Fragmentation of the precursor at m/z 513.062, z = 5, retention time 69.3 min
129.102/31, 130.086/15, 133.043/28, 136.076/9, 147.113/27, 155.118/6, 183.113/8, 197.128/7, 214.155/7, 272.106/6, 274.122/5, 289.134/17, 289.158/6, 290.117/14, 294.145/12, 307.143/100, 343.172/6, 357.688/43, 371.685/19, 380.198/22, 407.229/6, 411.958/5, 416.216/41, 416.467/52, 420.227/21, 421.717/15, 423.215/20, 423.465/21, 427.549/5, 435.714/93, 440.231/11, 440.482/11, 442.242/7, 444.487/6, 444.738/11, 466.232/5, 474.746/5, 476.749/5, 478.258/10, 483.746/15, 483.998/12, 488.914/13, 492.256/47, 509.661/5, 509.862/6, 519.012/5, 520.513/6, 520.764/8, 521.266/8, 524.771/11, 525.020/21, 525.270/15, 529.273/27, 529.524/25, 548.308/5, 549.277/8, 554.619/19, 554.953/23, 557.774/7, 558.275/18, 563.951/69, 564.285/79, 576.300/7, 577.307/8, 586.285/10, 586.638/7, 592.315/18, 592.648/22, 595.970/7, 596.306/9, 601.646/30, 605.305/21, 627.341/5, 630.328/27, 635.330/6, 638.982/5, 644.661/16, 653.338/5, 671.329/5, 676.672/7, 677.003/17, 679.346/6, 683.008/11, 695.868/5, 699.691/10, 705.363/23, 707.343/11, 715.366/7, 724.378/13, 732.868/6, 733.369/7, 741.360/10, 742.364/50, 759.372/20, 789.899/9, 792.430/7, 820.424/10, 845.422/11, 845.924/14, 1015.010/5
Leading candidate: ADRVYHQLMGHRPQLEN(-nh3)LLC(cam)K
Match confidence: favoured
Alternative assignments: none close
Peak identities: 147.113: y1 | 307.143: y2 | 420.227: y3 | 630.328: y5 | 759.372: y6 | 627.341: y10++ | 695.868: y11++ | 724.378: y12++ | 789.899: y13++ | 343.172: b3 | 442.242: b4 | 605.305: b5 | 742.364: b6 | 371.685: b6++ | 435.714: b7++ | 492.256: b8++ | 557.774: b9++ | 586.285: b10++ | 732.868: b12++ | 488.914: b12+++ | 521.266: b13+++ | 845.422: b14++ | 563.951: b14+++ | 601.646: b15+++ | 644.661: b16+++ | 677.003: b17+++ | 129.102: y1-H2O | 130.086: y1-NH3 | 289.134: y2-H2O | 290.117: y2-NH3 | 741.360: y6-H2O | 715.366: y12-H2O++ | 483.746: b8-NH3++ | 577.307: a5 | 509.661: precursor-NH3^5 | 274.122: int LC(cam) | 133.043: imm(C(cam)) | 136.076: imm(Y) | 509.862: precursor-NH3^5 13C | 564.285: b14+++ 13C | 733.369: b12++ 13C | 845.924: b14++ 13C

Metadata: The peptides result from digestion with trypsin. Data were collected with HCD fragmentation on Orbitrap Exploris 480.